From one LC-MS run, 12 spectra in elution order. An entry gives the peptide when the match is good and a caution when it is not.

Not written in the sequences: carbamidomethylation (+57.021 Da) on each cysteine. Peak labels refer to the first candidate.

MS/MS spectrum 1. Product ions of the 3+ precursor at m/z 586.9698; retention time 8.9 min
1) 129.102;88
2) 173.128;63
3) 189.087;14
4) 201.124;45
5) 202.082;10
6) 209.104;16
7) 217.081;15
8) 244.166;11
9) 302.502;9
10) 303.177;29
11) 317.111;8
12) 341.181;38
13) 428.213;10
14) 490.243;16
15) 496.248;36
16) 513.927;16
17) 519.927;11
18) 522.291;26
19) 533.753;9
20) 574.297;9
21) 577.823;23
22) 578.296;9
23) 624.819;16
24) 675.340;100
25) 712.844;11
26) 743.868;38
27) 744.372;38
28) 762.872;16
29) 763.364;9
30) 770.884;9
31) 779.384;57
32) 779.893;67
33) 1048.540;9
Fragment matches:
y2 +QR 303.18
y10^2+ 574.30
y11^2+ +T 624.82
y12^2+ +T 675.34
y13^2+ +H 743.87
y13^3+ 496.25
y14^2+ +A 779.38
y14^3+ 519.93
b2 +TV 201.12
y14-NH3^2+ 770.88
a2 173.13
a3 244.17
TS internal 189.09
AH internal 209.10
y13^2+ isotope 744.37
Best match: TVAHTTATSATRQEQR picked at isotope +1 (fairly high, 90%)
Calculated mass: 1756.8816 Da
Neutral mass: 1757.888 Da (M+1 peak)

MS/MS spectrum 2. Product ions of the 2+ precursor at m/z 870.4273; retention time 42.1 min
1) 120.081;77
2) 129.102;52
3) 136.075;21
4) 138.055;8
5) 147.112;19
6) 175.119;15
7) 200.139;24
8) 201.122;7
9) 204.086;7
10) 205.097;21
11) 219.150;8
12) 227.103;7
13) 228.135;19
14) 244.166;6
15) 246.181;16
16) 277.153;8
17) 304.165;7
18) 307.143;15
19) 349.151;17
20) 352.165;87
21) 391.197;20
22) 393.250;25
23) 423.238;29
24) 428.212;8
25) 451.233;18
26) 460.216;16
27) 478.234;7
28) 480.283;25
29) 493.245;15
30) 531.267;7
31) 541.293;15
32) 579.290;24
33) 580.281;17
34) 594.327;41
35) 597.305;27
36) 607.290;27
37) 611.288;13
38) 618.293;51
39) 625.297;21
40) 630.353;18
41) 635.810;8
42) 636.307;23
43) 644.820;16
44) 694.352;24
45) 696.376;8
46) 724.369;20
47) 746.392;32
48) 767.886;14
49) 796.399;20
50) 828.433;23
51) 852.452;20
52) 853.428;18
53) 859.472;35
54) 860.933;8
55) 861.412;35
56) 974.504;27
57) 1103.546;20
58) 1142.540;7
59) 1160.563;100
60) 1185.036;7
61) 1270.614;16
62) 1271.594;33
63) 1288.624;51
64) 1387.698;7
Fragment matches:
y1 +R 175.12
y4 +QNN 531.27
y5 +S 618.29
y6 +K 746.39
y7 +L 859.47
y8 +D 974.50
y9 +E 1103.55
y10 +G 1160.56
y11 +Q 1288.62
y11^2+ 644.82
y12 +V 1387.70
y12^2+ 694.35
y13^2+ +F 767.89
y14^2+ +G 796.40
b2 +FG 205.10
b3 +F 352.17
b4 +V 451.23
b5 +Q 579.29
b6 +G 636.31
y10-H2O 1142.54
y11-H2O 1270.61
y11-NH3 1271.59
y11-H2O^2+ 635.81
a4 423.24
prec-H2O^2+ 860.93
prec-NH3^2+ 861.41
VQ-CO internal 200.14
VQ internal 228.14
GFV internal 304.17
immonium F 120.08
Best match: FGFVQGEDLKSQNNR picked at isotope +1 (high, 99%)
Calculated mass: 1737.8434 Da
Source protein: Apolipophorins (100120378, A0A7M7G5E8)
Neutral mass: 1738.840 Da (M+1 peak)

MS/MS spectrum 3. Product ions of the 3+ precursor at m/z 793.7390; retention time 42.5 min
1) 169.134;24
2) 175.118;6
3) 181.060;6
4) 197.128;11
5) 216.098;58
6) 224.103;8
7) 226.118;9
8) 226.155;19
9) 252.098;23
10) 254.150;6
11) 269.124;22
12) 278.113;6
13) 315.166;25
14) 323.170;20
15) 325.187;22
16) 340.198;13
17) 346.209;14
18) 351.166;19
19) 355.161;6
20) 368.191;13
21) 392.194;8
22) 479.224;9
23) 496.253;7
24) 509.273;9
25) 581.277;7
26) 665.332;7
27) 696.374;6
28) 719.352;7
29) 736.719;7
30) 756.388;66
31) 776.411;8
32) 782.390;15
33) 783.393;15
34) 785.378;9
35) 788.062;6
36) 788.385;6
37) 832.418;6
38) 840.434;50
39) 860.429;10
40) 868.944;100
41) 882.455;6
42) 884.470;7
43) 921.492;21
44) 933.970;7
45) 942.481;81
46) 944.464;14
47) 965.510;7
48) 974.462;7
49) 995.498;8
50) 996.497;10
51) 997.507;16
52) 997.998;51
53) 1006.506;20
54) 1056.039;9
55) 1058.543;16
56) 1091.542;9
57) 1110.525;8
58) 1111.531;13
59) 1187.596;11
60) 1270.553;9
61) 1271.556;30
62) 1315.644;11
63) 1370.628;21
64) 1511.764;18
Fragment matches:
y3 +PQA 315.17
y6 +RPQ 696.37
y8 +QP 921.49
y9 +H 1058.54
y10 +E 1187.60
y11 +Q 1315.64
y13 +PV 1511.76
y13^2+ 756.39
y15^2+ +PA 840.43
y16^2+ +G 868.94
y17^2+ +F 942.48
y18^2+ +Q 1006.51
y19^2+ +V 1056.04
b3 +NGP 269.12
b4 +V 368.19
b5 +Q 496.25
y7-NH3 776.41
y14-NH3^2+ 783.39
y16-NH3^2+ 860.43
y17-NH3^2+ 933.97
y18-H2O^2+ 997.51
y18-NH3^2+ 998.00
b3-NH3 252.10
b4-NH3 351.17
b5-NH3 479.22
b15-NH3^2+ 785.38
a4 340.20
prec-NH3^3+ 788.06
PV-CO internal 169.13
PV internal 197.13
QP internal 226.12
GPV internal 254.15
PQP internal 323.17
PVQ internal 325.19
Best match: NGPVQFGPAPVQEHQPRPQPQA (high, 99%)
Calculated mass: 2378.1880 Da
Neutral mass: 2378.195 Da

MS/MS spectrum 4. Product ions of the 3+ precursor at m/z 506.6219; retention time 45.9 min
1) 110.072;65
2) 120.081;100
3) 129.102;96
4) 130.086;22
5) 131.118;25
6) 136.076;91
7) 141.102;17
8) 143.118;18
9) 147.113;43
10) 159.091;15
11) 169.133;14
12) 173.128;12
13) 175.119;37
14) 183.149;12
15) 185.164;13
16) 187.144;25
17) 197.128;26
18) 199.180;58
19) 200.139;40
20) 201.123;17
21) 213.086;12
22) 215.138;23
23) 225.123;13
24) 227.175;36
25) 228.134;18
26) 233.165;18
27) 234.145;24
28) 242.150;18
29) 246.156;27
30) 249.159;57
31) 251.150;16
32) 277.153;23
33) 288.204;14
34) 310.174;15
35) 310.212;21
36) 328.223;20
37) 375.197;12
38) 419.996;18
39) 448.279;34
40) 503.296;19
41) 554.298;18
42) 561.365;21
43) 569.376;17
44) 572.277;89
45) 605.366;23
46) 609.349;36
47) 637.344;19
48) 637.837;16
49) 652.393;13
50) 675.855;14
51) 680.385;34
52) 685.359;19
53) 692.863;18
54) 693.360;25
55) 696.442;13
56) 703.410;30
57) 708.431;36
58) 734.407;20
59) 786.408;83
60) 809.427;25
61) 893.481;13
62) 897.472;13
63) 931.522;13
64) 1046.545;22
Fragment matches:
y1 +K 147.11
y2 +S 234.15
y4 +TL 448.28
y5 +I 561.37
y6 +F 708.43
b6 609.35
b7 +A 680.39
b8 +E 809.43
y1-H2O 129.10
y1-NH3 130.09
a2 143.12
a7 652.39
ITL-H2O internal 310.21
ITL internal 328.22
immonium F 120.08
Best match: AVRPANAEFITLSK picked at isotope +1 (high, 99%)
Calculated mass: 1515.8409 Da
Source protein: Midasin (A0A7M7IN47)
Neutral mass: 1516.844 Da (M+1 peak)

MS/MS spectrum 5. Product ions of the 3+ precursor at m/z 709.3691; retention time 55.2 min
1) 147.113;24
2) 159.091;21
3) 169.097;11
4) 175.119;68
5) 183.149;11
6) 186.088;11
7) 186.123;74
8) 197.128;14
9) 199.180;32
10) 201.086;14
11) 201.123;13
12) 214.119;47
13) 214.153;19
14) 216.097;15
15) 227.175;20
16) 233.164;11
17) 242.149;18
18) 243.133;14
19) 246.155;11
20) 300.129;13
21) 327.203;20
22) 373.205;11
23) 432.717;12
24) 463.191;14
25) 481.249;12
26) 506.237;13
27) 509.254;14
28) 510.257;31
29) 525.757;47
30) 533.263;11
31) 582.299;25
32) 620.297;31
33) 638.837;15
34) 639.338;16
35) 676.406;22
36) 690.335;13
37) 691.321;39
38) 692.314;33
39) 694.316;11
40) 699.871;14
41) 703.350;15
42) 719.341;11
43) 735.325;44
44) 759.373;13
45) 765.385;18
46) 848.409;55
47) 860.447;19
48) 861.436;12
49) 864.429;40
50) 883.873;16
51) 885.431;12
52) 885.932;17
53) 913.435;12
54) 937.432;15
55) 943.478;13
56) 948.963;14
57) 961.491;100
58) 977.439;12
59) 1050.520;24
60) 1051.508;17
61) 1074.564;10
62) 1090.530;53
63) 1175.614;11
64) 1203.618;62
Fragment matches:
y1 +K 147.11
y7 533.26
y8 +S 620.30
y9 +D 735.33
y10 +L 848.41
y11 +L 961.49
y11^2+ 481.25
y12 +I 1074.56
b8 864.43
b8^2+ 432.72
b9 +W 1050.52
b9^2+ 525.76
b10^2+ +I 582.30
b11^2+ +L 638.84
y2-H2O 186.12
y11-H2O 943.48
b3-H2O 373.21
AGG internal 186.09
GSA internal 216.10
immonium W 159.09
b11^2+ isotope 639.34
Best match: HRPLGSSEWILLDSGSAGGGK picked at isotope +2 (fairly high, 90%)
Calculated mass: 2123.0760 Da
Source protein: Interference hedgehog (100117919, A0A7M7IQY2)
Neutral mass: 2125.085 Da (M+2 peak)

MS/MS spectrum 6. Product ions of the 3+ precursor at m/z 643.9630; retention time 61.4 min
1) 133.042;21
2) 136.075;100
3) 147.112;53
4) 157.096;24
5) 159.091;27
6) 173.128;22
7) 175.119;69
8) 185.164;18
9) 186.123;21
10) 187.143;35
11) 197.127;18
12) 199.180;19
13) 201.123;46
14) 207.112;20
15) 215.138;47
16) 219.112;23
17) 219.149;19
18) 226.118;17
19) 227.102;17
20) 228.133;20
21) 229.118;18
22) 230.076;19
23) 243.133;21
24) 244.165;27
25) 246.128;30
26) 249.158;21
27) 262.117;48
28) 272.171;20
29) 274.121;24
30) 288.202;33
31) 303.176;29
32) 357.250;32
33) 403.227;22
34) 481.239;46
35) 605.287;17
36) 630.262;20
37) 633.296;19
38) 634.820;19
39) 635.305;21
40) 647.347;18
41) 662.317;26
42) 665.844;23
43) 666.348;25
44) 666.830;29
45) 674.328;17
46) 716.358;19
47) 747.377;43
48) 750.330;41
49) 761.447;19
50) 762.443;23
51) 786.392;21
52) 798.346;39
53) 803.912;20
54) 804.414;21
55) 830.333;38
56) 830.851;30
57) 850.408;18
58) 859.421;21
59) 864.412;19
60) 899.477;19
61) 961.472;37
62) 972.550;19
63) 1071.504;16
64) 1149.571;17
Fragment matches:
y1 +R 175.12
y3 +ID 403.23
y5 +SD 605.29
y12^2+ 750.33
b2 +GV 157.10
immonium C(cam) 133.04
Best match: GVICIDEFDKM[Oxidation]SDIDR picked at isotope +1 (medium, 65%)
Neutral mass: 1928.867 Da (M+1 peak)

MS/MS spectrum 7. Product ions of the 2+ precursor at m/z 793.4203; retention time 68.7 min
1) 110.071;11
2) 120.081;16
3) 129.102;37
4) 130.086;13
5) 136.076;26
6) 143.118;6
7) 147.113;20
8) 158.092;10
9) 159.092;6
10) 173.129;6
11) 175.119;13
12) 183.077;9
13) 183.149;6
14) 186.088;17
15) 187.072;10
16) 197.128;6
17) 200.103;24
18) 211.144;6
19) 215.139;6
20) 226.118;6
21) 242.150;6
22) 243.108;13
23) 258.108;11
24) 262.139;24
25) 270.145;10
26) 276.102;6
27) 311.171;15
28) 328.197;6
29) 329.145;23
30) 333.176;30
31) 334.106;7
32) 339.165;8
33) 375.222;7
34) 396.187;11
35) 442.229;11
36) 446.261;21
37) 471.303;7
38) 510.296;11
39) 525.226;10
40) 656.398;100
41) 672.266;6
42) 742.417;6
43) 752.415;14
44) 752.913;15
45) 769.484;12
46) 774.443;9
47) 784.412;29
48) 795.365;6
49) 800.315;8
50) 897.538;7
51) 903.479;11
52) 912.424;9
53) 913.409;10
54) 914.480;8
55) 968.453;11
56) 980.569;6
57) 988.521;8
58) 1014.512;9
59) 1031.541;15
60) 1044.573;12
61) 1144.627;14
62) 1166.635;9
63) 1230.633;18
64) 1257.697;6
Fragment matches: none
Best match: unidentified
Neutral mass: 1584.826 Da

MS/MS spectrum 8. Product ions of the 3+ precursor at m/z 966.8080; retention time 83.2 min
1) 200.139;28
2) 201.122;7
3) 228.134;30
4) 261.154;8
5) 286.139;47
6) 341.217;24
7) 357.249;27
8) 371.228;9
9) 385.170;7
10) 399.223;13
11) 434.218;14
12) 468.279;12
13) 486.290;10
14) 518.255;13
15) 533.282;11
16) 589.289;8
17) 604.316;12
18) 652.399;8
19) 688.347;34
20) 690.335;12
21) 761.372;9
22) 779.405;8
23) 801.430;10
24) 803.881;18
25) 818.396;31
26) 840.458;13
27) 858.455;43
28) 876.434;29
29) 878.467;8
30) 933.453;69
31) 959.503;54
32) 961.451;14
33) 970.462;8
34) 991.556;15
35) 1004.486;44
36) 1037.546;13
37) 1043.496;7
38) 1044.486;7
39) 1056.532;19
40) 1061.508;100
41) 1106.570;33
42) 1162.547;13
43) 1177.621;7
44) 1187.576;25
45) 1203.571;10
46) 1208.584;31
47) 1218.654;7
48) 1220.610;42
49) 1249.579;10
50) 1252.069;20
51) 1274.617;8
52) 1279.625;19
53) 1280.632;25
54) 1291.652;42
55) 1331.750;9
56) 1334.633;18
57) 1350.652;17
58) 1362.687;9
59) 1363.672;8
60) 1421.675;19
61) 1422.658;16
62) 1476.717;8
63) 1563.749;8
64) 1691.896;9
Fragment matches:
y3 +PLK 357.25
y4 +E 486.29
y6 +SD 688.35
y7 +I 801.43
y8 +G 858.46
y9 +T 959.50
y10 +F 1106.57
y11 +N 1220.61
y12 +A 1291.65
y13 +A 1362.69
y14 +N 1476.72
y15 +S 1563.75
b4 468.28
b6 +AL 652.40
b8 +GM 840.46
b10 +TD 1056.53
b11 +M 1187.58
b12 +F 1334.63
b13 +S 1421.68
b15^2+ +NA 803.88
y11-NH3 1203.57
y12-NH3 1274.62
b5-H2O^2+ 261.15
b18-NH3^2+ 961.45
Best match: KPLEALGMTDMFSNAANFTGISDEPLK picked at isotope +1 (high, 99%)
Calculated mass: 2896.3987 Da
Neutral mass: 2897.402 Da (M+1 peak)

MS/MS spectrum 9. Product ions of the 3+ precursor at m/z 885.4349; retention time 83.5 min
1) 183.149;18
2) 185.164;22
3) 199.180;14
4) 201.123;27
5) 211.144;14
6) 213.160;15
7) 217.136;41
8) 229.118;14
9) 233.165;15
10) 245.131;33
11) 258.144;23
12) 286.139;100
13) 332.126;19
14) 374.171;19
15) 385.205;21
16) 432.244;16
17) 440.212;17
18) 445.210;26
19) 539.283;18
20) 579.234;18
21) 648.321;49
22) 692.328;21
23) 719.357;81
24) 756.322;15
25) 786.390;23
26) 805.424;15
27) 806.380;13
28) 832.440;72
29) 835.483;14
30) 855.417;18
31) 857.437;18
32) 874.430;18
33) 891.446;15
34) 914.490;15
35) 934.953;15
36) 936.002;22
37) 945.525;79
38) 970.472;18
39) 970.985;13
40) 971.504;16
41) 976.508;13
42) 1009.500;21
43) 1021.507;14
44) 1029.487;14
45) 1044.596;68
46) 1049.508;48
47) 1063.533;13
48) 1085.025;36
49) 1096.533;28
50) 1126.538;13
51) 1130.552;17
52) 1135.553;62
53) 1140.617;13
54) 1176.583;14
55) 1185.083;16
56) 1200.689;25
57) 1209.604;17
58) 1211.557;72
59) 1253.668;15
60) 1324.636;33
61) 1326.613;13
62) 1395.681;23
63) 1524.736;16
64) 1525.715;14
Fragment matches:
y4 432.24
y6 +SE 648.32
y7 +A 719.36
y8 +L 832.44
y9 +I 945.53
y10 +V 1044.60
y12 +GV 1200.69
y18^2+ 891.45
y19^2+ +S 934.95
y20^2+ +A 970.47
y22^2+ +GT 1049.51
y23^2+ +A 1085.03
y24^2+ +T 1135.55
y25^2+ +V 1185.08
b3 +DGL 286.14
b4 +V 385.21
b9 786.39
y24-H2O^2+ 1126.54
b6-H2O 539.28
b10-H2O 855.42
a3 258.14
LV-CO internal 185.16
VT internal 201.12
LV internal 213.16
Best match: DGLVTAGTASGVCDGAGVVILASEDAVK and a sodium ion in place of a proton (+21.982 Da), position not fixed by the fragments (fairly high, 90%)
Source protein: Uncharacterized protein (100115937, A0A7M7GG25)
Neutral mass: 2653.283 Da

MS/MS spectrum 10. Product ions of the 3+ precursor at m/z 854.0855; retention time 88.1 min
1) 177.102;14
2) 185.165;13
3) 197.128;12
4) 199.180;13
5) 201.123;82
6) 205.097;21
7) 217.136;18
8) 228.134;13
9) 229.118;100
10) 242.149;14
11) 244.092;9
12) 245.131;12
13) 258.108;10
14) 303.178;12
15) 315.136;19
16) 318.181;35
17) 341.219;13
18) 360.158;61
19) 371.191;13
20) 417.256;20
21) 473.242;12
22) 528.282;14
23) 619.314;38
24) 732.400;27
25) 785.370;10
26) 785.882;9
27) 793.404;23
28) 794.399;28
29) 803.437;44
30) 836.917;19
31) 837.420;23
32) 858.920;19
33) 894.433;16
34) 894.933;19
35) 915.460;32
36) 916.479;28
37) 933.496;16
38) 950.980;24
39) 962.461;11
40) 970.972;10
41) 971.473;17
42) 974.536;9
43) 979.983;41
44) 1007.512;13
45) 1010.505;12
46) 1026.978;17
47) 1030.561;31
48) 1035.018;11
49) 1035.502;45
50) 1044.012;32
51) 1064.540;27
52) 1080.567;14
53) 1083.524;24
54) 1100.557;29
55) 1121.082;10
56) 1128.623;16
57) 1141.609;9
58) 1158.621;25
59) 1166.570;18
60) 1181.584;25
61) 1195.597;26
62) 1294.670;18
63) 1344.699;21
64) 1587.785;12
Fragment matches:
y3 +KNR 417.26
y5 +SD 619.31
y6 +L 732.40
y7 +A 803.44
y9 +NL 1030.56
y10 +Q 1158.62
y11 +W 1344.70
y13 +NE 1587.79
y13^2+ 794.40
y14^2+ +E 858.92
y15^2+ +L 915.46
y16^2+ +E 979.98
y17^2+ +Q 1044.01
y18^2+ +L 1100.56
b2 +DL 229.12
b3 +M 360.16
b4 +L 473.24
y13-NH3^2+ 785.88
y16-H2O^2+ 970.97
y16-NH3^2+ 971.47
y17-NH3^2+ 1035.50
a2 201.12
LM-CO internal 217.14
NL internal 228.13
LQ internal 242.15
EN internal 244.09
LM internal 245.13
QE internal 258.11
LQE internal 371.19
Best match: DLMLQELENEWQNLALSDKNR picked at isotope +1 (high, 98%)
Calculated mass: 2558.2435 Da
Neutral mass: 2559.235 Da (M+1 peak)

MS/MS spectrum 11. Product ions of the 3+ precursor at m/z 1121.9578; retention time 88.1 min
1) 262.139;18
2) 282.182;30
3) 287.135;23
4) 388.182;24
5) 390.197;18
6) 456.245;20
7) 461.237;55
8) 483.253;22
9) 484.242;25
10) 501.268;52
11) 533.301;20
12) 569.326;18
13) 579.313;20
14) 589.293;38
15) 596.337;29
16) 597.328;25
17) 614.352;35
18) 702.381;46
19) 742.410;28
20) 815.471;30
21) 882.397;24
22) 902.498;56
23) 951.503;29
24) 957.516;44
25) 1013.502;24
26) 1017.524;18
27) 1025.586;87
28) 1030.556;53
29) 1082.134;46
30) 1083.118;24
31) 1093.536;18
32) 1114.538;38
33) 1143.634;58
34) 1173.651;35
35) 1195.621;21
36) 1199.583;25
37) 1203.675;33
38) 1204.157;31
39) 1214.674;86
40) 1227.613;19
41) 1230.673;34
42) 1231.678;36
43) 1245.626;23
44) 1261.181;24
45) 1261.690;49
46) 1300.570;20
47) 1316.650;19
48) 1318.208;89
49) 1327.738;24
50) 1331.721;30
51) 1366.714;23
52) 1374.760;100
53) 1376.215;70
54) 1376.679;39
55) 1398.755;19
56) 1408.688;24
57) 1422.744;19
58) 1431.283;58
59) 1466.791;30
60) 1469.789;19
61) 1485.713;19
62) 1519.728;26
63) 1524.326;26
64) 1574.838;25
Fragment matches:
y2 +DK 262.14
y3 +Q 390.20
y4 +A 461.24
y5 +Q 589.29
y6 +L 702.38
y7 +L 815.47
y8 +S 902.50
y9 +Q 1030.56
y10 +L 1143.63
y11 +A 1214.67
y12 +I 1327.74
y19^2+ 1025.59
y20^2+ +L 1082.13
y22^2+ +QD 1203.68
y23^2+ +D 1261.18
y24^2+ +N 1318.21
y25^2+ +L 1374.76
y26^2+ +L 1431.28
y27^2+ +A 1466.79
b5 501.27
b6 +L 614.35
b11 1199.58
b23^2+ 1230.67
b5-H2O 483.25
b5-NH3 484.24
b6-H2O 596.34
b6-NH3 597.33
TNA internal 287.14
TTNA internal 388.18
LLND internal 456.25
y23^2+ isotope 1261.69
Best match: LTTNALLNDQDLPVRVEAAIALQSLLQAQDK picked at isotope +2 (high, 99%)
Calculated mass: 3360.8253 Da
Neutral mass: 3362.852 Da (M+2 peak)

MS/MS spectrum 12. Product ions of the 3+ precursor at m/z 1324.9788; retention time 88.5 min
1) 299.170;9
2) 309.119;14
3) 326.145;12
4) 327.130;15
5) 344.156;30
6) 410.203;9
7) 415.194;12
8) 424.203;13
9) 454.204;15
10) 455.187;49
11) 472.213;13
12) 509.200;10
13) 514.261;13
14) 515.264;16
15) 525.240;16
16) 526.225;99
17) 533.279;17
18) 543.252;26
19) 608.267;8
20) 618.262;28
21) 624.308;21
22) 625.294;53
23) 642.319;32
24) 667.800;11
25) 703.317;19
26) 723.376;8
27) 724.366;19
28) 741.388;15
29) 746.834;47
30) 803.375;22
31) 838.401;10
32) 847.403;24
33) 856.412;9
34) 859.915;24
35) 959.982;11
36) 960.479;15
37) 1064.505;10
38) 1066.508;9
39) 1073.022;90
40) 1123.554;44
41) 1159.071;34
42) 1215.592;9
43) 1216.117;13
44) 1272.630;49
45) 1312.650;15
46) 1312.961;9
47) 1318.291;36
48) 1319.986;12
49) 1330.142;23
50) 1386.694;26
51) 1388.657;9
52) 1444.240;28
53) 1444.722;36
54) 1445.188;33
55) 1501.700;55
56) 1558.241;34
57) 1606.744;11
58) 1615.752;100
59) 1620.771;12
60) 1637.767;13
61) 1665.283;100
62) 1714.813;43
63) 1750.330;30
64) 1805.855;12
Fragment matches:
y4 533.28
y7 +AQD 847.40
y7^2+ 424.20
y11^2+ 618.26
y12^2+ +V 667.80
y13^2+ +A 703.32
y14^2+ +S 746.83
y15^2+ +L 803.38
y16^2+ +L 859.92
y18^2+ +SI 959.98
y20^2+ +PE 1073.02
y21^2+ +T 1123.55
y22^2+ +A 1159.07
y23^2+ +L 1215.59
y24^2+ +N 1272.63
y25^2+ +D 1330.14
y26^2+ +L 1386.69
y28^2+ +DD 1501.70
y29^2+ +I 1558.24
y30^2+ +D 1615.75
y31^2+ +V 1665.28
y32^2+ +V 1714.81
y33^2+ +A 1750.33
b3 +QSQ 344.16
b4 +Q 472.21
b5 +A 543.25
b6 +V 642.32
b7 +V 741.39
b8 +D 856.41
b12 1312.65
y4-H2O 515.26
y7-H2O^2+ 415.19
y20-NH3^2+ 1064.51
y30-H2O^2+ 1606.74
y34-NH3^2+ 1805.86
b3-H2O 326.15
b3-NH3 327.13
b4-H2O 454.20
b4-NH3 455.19
b5-H2O 525.24
b5-NH3 526.23
b6-H2O 624.31
b6-NH3 625.29
b7-H2O 723.38
b7-NH3 724.37
b8-H2O 838.40
b10-H2O 1066.51
b15-NH3 1637.77
prec-H2O^3+ 1318.29
QAV internal 299.17
y18^2+ isotope 960.48
Best match: QSQQAVVDIDDLDNLATPESILLSAVSGEDAQDRSDR picked at isotope +2 (high, 99%)
Calculated mass: 3969.9039 Da
Source protein: Eukaryotic translation initiation factor 3 subunit A (100116055, A0A7M7GFH7)
Neutral mass: 3971.915 Da (M+2 peak)

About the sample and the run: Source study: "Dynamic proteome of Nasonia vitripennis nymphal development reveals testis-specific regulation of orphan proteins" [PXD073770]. Sample organism: Nasonia vitripennis. Proteomic profiling of heads, legs and testes of Nasonia vitripennis males across four successive pupal stages (white, red-eyed white, bicolor, black nymph), with a focus on testis differentiation. Each tissue and stage was sampled as three independent pools of 64 wasps. Proteolysis: trypsin. Mass spectrometer used: Q Exactive HF.